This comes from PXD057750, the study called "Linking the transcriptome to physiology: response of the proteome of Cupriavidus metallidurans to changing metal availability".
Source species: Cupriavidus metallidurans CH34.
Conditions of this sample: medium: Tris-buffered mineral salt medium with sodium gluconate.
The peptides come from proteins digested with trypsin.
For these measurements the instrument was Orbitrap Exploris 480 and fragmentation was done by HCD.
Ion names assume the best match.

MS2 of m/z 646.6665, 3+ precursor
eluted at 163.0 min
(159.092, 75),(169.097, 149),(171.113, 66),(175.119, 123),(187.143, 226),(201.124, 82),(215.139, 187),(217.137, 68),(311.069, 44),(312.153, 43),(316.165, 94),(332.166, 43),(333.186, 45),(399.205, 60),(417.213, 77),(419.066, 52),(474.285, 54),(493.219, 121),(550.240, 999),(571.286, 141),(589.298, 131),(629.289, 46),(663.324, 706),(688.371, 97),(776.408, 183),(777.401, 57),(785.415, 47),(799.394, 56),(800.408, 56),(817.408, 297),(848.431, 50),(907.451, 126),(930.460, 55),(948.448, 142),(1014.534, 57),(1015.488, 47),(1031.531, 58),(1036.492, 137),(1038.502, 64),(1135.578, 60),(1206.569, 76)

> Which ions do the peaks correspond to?
175.119 y(1); 333.186 y(3); 493.219 y(4); 550.240 y(5); 663.324 y(6); 332.166 y(6)++; 776.408 y(7); 907.451 y(8); 1036.492 y(9); 215.139 b(2); 316.165 y(3)-NH3; 785.415 b(8)-H2O; 187.143 a(2); 169.097 PA internal; 171.113 AV internal; 417.213 TPAF internal; 589.298 PAFTTA internal

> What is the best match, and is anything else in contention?
LTPAFTTAVEMILGC(+57.02)TGR
Probability correct: 99%

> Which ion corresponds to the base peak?
Peak m/z 550.240 -> y(5): the last 5 residues (GCTGR), charge 1+.

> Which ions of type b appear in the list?
b2.